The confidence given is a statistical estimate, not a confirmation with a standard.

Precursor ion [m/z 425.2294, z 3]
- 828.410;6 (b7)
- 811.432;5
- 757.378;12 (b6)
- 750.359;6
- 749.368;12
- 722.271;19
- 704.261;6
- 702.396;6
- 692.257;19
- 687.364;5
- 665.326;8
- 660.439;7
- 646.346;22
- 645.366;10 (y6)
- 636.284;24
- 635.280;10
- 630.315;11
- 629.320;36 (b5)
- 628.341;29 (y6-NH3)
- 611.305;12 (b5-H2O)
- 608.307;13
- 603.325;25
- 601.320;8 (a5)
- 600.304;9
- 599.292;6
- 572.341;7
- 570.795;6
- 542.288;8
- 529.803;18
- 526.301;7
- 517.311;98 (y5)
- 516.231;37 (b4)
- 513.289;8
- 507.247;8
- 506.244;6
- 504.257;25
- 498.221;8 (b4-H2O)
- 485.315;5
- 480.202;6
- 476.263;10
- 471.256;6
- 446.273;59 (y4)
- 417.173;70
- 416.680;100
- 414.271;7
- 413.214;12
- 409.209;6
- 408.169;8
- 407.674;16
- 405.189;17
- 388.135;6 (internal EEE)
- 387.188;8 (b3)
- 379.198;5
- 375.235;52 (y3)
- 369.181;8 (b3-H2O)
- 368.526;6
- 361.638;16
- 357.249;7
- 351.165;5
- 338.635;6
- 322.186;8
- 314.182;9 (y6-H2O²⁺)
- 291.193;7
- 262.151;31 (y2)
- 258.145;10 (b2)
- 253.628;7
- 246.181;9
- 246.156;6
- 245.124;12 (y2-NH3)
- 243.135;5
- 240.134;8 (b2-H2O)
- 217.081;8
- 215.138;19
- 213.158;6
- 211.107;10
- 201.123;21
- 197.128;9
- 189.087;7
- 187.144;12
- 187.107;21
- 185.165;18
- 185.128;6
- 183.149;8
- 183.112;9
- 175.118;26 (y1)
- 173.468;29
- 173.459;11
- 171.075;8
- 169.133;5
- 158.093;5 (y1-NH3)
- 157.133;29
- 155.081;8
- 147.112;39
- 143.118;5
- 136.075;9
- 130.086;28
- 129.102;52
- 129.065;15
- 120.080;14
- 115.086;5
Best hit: KEEELQAALSR
Match probability: 0.99
Runners-up: none in contention
Modified residues: none
Error: -0.8 ppm
Explained intensity: 31%
Backbone bonds with an ion: 9 of 10
Observed mass: 1272.666 Da
Residues the ladder does not order: K1-E2

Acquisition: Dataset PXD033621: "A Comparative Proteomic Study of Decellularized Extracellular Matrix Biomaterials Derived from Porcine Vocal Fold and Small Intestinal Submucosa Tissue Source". Species of origin: Sus scrofa. Sample conditions: material: vocal fold; treatment: decellularized. The peptides result from digestion with trypsin. Acquired on Orbitrap Fusion.